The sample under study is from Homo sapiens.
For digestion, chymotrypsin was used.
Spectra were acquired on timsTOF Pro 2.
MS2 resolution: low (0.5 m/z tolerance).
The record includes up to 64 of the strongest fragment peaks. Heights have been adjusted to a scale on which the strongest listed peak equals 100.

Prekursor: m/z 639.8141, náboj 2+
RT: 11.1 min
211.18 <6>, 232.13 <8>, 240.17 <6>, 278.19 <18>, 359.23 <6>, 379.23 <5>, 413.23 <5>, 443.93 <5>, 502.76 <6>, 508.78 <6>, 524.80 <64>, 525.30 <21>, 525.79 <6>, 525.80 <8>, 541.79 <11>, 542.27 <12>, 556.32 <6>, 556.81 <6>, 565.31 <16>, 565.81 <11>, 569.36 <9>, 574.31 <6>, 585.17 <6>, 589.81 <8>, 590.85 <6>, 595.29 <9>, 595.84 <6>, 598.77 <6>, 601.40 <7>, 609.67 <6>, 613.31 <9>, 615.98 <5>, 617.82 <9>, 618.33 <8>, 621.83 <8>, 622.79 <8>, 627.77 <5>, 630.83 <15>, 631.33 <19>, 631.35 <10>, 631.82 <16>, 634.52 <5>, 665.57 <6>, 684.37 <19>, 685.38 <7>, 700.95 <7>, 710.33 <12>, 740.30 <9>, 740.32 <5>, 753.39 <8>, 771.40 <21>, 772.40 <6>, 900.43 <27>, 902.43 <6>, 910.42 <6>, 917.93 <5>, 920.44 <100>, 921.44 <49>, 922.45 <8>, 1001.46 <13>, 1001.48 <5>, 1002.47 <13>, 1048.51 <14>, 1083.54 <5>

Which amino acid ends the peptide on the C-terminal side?
That is methionine (M).

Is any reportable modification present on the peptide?
Modifications to report: none.

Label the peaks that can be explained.
278.19 y2, 379.23 y3, 595.29 y5, 710.33 y6, 920.44 y8, 1048.51 y9, 524.80 y9++, 359.23 b3, 569.36 b5, 684.37 b6, 771.40 b7, 900.43 b8, 1001.46 b9, 565.31 b10++, 902.43 y8-H2O, 753.39 b7-H2O, 630.83 p-H2O++, 685.38 b6 isotope, 772.40 b7 isotope, 921.44 y8 isotope

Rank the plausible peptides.
- TEKPIDSETKM (99%)

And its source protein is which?
Excitatory amino acid transporter 1 (SLC1A3, P43003), residues 532 to 542.

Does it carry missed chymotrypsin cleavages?
No, none.

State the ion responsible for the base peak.
The peak at m/z 920.44 is y8: the last 8 residues (PIDSETKM), charge 1+.